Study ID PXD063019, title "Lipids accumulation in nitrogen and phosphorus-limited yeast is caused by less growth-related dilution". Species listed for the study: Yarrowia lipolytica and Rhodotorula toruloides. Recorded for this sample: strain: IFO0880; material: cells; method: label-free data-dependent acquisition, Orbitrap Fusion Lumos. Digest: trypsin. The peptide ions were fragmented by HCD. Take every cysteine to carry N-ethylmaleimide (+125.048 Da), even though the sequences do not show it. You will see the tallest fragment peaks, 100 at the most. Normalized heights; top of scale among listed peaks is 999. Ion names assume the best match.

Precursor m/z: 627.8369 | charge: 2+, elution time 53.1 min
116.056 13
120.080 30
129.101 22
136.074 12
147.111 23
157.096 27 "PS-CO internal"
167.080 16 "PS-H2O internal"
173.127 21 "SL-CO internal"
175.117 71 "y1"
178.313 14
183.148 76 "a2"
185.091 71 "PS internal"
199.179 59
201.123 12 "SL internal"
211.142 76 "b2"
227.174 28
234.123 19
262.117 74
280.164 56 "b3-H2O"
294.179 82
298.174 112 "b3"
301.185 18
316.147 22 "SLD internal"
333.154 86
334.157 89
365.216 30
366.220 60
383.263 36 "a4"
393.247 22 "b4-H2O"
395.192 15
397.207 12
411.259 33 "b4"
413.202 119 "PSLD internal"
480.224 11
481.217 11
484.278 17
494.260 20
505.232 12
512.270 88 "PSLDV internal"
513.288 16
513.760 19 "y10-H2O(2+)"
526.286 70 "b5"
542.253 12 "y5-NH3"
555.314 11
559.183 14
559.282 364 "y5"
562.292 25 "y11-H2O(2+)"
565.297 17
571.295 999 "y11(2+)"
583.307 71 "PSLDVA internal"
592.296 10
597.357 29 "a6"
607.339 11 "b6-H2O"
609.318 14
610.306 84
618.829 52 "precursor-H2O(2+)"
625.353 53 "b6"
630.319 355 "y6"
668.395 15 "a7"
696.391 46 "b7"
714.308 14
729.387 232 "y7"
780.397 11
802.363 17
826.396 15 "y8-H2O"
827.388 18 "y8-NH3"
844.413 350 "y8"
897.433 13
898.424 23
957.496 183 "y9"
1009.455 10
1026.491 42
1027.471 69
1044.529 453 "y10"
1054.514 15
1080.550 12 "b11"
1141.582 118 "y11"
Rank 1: IPSLDVAPATDR (confident)
PTMs: none; Chemical formula: C54H91N15O19; Monoisotopic mass: 1253.6616 Da; Mass error: -1.8 ppm; Bonds covered: 8 of 11; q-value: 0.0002; Precursor neutral mass: 1253.659 Da; Stretches of unproven order: P8-D11